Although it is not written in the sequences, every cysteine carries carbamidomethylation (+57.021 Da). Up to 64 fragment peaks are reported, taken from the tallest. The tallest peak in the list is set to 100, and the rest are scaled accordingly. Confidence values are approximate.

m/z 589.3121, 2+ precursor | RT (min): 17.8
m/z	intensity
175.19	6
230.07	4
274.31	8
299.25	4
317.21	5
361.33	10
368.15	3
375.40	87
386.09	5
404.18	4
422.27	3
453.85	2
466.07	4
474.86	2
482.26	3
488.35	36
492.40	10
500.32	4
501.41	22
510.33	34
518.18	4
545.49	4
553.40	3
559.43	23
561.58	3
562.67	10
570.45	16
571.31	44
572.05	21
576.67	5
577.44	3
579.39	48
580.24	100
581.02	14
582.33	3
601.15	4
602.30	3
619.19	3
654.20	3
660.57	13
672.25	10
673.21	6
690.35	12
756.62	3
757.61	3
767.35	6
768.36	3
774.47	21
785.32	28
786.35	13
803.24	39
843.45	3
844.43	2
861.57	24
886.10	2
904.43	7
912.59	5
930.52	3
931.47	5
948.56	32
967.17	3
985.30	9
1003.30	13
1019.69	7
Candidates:
- SAASSNTAITVR (confident, 99%)
Chemical formula: C47H84N16O19 | Precursor error: -0.2 ppm | Backbone bonds with an ion: 10 of 11 | Order not fixed by the main ion series: S1-A2
Interpreted peaks:
- 175.19: y1
- 230.07: b3
- 274.31: y2
- 299.25: b4-H2O
- 317.21: b4
- 375.40: y3
- 404.18: b5
- 474.86: y9++
- 488.35: y4
- 500.32: b6-H2O
- 510.33: y10++
- 518.18: b6
- 559.43: y5
- 580.24: parent-H2O++
- 619.19: b7
- 660.57: y6
- 672.25: b8-H2O
- 690.35: b8
- 774.47: y7
- 843.45: y8-H2O
- 861.57: y8
- 904.43: b10
- 930.52: y9-H2O
- 931.47: y9-NH3
- 948.56: y9
- 1019.69: y10

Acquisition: The sample material stems from Verticillium longisporum. Supernatant proteins precipitated with TCA/acetone, separated by 12% SDS-PAGE, lanes cut into ten slices, in-gel trypsin digestion; C18 PepMap nano-LC with LTQ Velos Pro MS/MS; Proteome Discoverer Sequest/Mascot search, spectral counting. Sample details: strain: Vl43; material: culture supernatant (exoproteome); medium: simulated xylem medium; time: 4 days in test medium after 4 days pre-culture. The digest was prepared with trypsin. Spectra were recorded on LTQ Orbitrap Velos using CID fragmentation. Fragment tolerance: 0.5 m/z.